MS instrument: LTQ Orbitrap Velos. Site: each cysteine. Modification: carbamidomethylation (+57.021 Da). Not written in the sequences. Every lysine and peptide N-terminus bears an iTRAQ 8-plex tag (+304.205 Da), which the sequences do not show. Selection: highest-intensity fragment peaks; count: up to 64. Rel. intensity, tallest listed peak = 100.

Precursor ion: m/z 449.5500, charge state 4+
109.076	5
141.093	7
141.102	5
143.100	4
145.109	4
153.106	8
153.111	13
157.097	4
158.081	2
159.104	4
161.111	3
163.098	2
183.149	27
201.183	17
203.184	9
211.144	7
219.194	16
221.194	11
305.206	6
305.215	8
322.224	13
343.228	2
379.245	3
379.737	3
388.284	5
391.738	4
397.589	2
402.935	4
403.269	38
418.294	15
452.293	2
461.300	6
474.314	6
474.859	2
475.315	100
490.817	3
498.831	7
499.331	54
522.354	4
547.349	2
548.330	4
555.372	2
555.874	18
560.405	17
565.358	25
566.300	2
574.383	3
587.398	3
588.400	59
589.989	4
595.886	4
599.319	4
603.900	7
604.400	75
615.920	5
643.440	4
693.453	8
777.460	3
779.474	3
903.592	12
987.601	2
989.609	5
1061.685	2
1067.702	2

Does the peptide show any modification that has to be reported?
No modifications to list.

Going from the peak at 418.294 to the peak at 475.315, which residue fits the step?
Observed 57.021, residue mass 57.021, matched to glycine (G).

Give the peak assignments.
565.358	y2 +NK
499.331	y3^2 +K
555.874	y4^2 +I
604.400	y5^2 +P
403.269	y5^3
418.294	b1 +L
475.315	b2 +G
588.400	b3 +L
615.920	b6^2 +PIK
547.349	y2-H2O
548.330	y2-NH3
490.817	y3-NH3^2
595.886	y5-NH3^2
560.405	a3
183.149	internal LP-CO
211.144	internal LP
643.440	internal PIK
305.215	intact tag

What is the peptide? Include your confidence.
LGLPIKNK
Match probability: 99%

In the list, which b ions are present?
b1, b2, b3 and b6.

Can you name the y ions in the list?
y2, y3, y4 and y5.

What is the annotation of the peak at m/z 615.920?
The peak at m/z 615.920 is assigned to b6^2, which represents the first 6 residues (LGLPIK), charge 2+.